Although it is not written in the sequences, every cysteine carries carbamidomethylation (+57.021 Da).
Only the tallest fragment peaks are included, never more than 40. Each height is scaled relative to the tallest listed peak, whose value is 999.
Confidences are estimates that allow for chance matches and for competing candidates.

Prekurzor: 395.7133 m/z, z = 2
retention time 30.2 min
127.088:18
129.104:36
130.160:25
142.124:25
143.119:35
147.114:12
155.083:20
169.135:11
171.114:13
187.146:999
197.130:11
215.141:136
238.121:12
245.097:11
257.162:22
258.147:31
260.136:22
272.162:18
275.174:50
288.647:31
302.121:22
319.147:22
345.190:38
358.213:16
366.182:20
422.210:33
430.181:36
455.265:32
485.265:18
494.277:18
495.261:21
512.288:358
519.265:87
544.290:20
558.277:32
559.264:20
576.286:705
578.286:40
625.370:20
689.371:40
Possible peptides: {"TLGPM[+15.9949]QK": 0.99}
Formula: C33H59N9O11S
Calculated mass: 789.4055 Da
Intensity explained: 92%
Taxon: Homo sapiens
Matched peaks: 187.146: a2, 576.286: y5, 512.288: y5-64, 215.141: b2, 519.265: y4, 275.174: y2, 689.371: y6, 345.190: y6^2, 430.181: internal GPM[+15.9949]Q, 129.104: y1-18, 143.119: internal LG-28, 422.210: y3, 455.265: y4-64, 288.647: y5^2, 258.147: y2-17, 257.162: y2-18, 260.136: y4^2, 302.121: internal GPM[+15.9949], 625.370: y6-64, 559.264: y5-17, 155.083: internal GP, 127.088: internal GP-28, 272.162: b3, 358.213: y3-64, 171.114: internal LG, 147.114: y1, 245.097: internal PM[+15.9949], 197.130: b2-18

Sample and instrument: Sampled organism(s): Homo sapiens. Which fragmentation method? HCD.